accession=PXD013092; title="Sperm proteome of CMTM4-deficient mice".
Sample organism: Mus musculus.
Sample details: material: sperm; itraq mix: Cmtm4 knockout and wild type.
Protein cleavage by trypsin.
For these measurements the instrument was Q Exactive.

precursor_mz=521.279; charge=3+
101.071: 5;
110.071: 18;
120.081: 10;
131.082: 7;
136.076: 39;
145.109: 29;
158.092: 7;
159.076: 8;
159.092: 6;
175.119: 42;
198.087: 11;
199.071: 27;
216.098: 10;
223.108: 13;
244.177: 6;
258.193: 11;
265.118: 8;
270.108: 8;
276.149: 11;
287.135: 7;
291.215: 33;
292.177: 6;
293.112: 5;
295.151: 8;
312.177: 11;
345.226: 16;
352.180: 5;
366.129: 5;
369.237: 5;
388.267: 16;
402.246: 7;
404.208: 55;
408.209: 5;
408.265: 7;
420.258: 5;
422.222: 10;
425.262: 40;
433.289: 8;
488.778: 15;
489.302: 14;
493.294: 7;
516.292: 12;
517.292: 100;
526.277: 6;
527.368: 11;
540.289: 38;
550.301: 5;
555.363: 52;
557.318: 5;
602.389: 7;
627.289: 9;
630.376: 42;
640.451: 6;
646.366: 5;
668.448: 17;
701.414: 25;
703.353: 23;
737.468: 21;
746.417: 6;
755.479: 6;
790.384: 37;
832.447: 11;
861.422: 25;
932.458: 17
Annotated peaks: 101.07 Imm-Q | 110.07 Imm-H | 131.08 int(AS-28) | 136.08 Imm-Y | 145.11 tag ion | 158.09 y(1)-17 | 159.08 int(AS) | 175.12 y(1) | 276.15 b(1) | 295.15 y(2)-17 | 312.18 y(2) | 352.18 y(5)(2+) | 366.13 int(SYD) | 404.21 b(2) | 425.26 y(3) | 489.30 a(3) | 517.29 b(3) | 540.29 y(4) | 630.38 b(4) | 701.41 b(5) | 703.35 y(5) | 790.38 y(6) | 861.42 y(7) | 932.46 y(8)
ID: (itraq4)-MQLLAASYDLHR
Conf.: high, 99%
PTMs: an iTRAQ 4-plex tag on the N-terminus
Calculated monoisotopic mass: 1560.8204 Da
Share of listed intensity explained: 58%
Bonds covered: 11 of 11
Protein: Spectrin beta chain, erythrocytic (Sptb, P15508)
Protein positions: 1781-1792
Observed mass: 1560.815 Da